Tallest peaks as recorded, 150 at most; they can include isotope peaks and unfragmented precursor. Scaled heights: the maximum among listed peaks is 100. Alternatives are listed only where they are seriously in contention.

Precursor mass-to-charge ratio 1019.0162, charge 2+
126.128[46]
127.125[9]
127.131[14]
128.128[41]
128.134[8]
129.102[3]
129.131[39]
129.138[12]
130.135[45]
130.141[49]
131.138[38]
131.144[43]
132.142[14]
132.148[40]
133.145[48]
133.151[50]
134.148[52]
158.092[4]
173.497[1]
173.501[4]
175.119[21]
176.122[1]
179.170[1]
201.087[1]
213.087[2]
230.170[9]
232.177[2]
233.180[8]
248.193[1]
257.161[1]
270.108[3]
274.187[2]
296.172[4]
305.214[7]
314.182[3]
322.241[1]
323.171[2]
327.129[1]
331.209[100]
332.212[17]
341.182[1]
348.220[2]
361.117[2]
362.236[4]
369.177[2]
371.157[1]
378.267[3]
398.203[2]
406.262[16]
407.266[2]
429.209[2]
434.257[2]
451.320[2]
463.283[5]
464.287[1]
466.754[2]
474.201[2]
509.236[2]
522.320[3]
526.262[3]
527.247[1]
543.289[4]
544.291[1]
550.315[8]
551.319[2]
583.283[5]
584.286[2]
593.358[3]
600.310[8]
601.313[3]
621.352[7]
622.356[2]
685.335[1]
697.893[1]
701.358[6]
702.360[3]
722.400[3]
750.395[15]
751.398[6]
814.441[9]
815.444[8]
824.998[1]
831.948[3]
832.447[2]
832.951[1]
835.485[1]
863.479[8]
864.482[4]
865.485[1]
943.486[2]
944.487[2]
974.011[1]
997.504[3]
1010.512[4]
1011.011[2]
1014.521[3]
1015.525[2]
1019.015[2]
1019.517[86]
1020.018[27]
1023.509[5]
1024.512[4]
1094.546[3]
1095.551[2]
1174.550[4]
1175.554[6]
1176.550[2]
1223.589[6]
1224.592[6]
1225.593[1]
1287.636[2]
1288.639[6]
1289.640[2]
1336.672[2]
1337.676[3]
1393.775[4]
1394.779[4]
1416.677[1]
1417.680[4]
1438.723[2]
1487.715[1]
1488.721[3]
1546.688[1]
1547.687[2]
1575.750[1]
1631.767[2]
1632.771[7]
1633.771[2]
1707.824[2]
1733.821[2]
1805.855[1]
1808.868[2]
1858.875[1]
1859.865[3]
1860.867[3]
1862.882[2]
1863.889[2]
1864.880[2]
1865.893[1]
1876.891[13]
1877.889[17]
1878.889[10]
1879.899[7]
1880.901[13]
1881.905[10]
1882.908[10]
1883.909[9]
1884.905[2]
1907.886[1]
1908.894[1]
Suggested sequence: (tmtpro)-TGSAELC(cam)AEITGPDGVR
P(correct): 0.99
Other contenders: none found
Molecular formula: C78[13C]7H142N22[15N]2O31S; Monoisotopic mass: 2036.0169 Da; Precursor error: +0.5 ppm; Backbone bonds with an ion: 15 of 16; Organism: Rattus norvegicus; Precursor neutral mass: 2036.018 Da; Order taken from the database: P13-D14
Matched peaks:
| m/z | ion |
|---|---|
| 126.128 | reporter |
| 127.125 | reporter |
| 127.131 | reporter |
| 128.128 | reporter |
| 128.134 | reporter |
| 129.131 | reporter |
| 129.138 | reporter |
| 130.135 | reporter |
| 130.141 | reporter |
| 131.138 | reporter |
| 131.144 | reporter |
| 132.142 | reporter |
| 132.148 | reporter |
| 133.145 | reporter |
| 133.151 | reporter |
| 134.148 | reporter |
| 158.092 | y1-NH3 |
| 175.119 | y1 |
| 176.122 | y1 13C |
| 201.087 | internal AE |
| 213.087 | internal PD |
| 257.161 | y2-NH3 |
| 270.108 | internal GPD |
| 274.187 | y2 |
| 305.214 | intact tag |
| 314.182 | y3-NH3 |
| 327.129 | internal GPDG |
| 331.209 | y3 |
| 332.212 | y3 13C |
| 361.117 | internal C(cam)AE |
| 369.177 | internal PDGV |
| 371.157 | internal TGPD |
| 378.267 | a1 |
| 406.262 | b1 |
| 407.266 | b1 13C |
| 429.209 | y4-NH3 |
| 463.283 | b2 |
| 464.287 | b2 13C |
| 474.201 | internal AELC(cam) |
| 522.320 | a3 |
| 526.262 | y5-NH3 |
| 543.289 | y5 |
| 544.291 | y5 13C |
| 550.315 | b3 |
| 551.319 | b3 13C |
| 583.283 | y6-NH3 |
| 584.286 | y6-NH3 13C |
| 593.358 | a4 |
| 600.310 | y6 |
| 601.313 | y6 13C |
| 621.352 | b4 |
| 622.356 | b4 13C |
| 701.358 | y7 |
| 702.360 | y7 13C |
| 722.400 | a5 |
| 750.395 | b5 |
| 751.398 | b5 13C |
| 814.441 | y8 |
| 815.444 | y8 13C |
| 835.485 | a6 |
| 863.479 | b6 |
| 864.482 | b6 13C |
| 865.485 | b6 13C2 |
| 943.486 | y9 |
| 1014.521 | y10 |
| 1015.525 | y10 13C |
| 1019.015 | parent²⁺ |
| 1023.509 | b7 |
| 1024.512 | b7 13C |
| 1094.546 | b8 |
| 1095.551 | b8 13C |
| 1174.550 | y11 |
| 1223.589 | b9 |
| 1224.592 | b9 13C |
| 1225.593 | b9 13C2 |
| 1287.636 | y12 |
| 1336.672 | b10 |
| 1416.677 | y13 |
| 1487.715 | y14 |
| 1631.767 | y16 |

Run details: Organism: Rattus norvegicus. Recorded for this sample: material: whole brain. The protein sample was treated with trypsin for digestion. Instrument = Orbitrap Fusion; fragmentation = HCD.